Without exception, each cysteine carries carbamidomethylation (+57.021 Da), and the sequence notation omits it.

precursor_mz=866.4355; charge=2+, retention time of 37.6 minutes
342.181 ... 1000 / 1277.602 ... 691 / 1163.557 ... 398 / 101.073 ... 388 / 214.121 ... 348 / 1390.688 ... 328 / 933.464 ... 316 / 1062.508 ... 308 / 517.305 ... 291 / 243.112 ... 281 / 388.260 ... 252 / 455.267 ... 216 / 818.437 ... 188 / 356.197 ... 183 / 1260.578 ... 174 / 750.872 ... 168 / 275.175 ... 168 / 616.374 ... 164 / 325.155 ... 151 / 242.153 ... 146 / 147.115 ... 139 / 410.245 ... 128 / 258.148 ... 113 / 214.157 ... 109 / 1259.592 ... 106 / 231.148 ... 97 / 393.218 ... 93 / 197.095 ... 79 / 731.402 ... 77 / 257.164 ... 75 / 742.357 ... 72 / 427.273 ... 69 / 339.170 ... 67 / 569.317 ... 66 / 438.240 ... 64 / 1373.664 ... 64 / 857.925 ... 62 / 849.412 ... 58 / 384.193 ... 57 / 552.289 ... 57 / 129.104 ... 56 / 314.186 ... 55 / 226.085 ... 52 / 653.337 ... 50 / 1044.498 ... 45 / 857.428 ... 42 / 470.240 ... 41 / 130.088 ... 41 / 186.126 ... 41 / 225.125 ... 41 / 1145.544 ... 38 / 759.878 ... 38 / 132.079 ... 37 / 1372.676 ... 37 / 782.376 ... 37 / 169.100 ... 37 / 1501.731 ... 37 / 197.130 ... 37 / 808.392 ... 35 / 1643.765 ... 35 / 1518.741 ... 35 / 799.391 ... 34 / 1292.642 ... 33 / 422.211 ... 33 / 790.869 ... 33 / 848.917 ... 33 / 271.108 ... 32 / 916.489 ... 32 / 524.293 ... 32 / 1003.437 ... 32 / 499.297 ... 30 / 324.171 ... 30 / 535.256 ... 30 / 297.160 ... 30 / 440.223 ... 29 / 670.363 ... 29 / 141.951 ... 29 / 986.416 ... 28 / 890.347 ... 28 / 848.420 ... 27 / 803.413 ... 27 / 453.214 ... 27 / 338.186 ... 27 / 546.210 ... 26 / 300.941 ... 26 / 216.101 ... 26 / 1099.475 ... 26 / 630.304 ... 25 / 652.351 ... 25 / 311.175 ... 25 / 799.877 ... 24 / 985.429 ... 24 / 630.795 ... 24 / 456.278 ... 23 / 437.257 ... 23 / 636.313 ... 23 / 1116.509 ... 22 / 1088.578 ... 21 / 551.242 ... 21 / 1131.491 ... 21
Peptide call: VNQLNTEDSDVELQK
P(correct): 99%
Alternative assignments: none
Chemical formula: C71H118N20O30 | Theoretical neutral mass: 1730.8323 Da | Precursor error: +14.0 ppm | Measured neutral mass: 1730.856 Da | Order not fixed by the main ion series: V1-N2
Peak identities: 101.073 (immonium Q); 129.104 (y1-H2O); 130.088 (y1-NH3); 147.115 (y1); 186.126 (a2); 197.095 (b2-NH3); 214.121 (b2); 214.157 (internal-QL-CO); 216.101 (internal-NT); 242.153 (internal-QL); 243.112 (internal-NQ); 257.164 (y2-H2O); 258.148 (y2-NH3); 275.175 (y2); 314.186 (a3); 324.171 (b3-H2O); 325.155 (b3-NH3); 342.181 (b3); 356.197 (internal-NQL); 388.260 (y3); 427.273 (a4); 437.257 (b4-H2O); 438.240 (b4-NH3); 455.267 (b4); 470.240 (internal-NQLN); 499.297 (y4-H2O); 517.305 (y4); 552.289 (b5-NH3); 569.317 (b5); 616.374 (y5); 630.304 (y11-H2O++); 630.795 (y11-NH3++); 652.351 (b6-H2O); 653.337 (b6-NH3); 670.363 (b6); 731.402 (y6); 750.872 (y13-H2O++); 759.878 (y13++); 782.376 (b7-NH3); 808.392 (y14-NH3++); 818.437 (y7); 857.428 (p-H2O++); 857.925 (p-NH3++); 933.464 (y8); 1044.498 (y9-H2O); 1062.508 (y9); 1099.475 (b10-NH3); 1145.544 (y10-H2O); 1163.557 (y10); 1259.592 (y11-H2O); 1260.578 (y11-NH3); 1277.602 (y11); 1372.676 (y12-H2O); 1373.664 (y12-NH3); 1390.688 (y12); 1501.731 (y13-NH3); 1518.741 (y13)

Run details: Experimental condition: material: bacterial cells; medium: meat simulation medium; time: exponential growth phase. Digest: trypsin. Spectra were acquired by HCD fragmentation; the instrument was Q Exactive HF-X.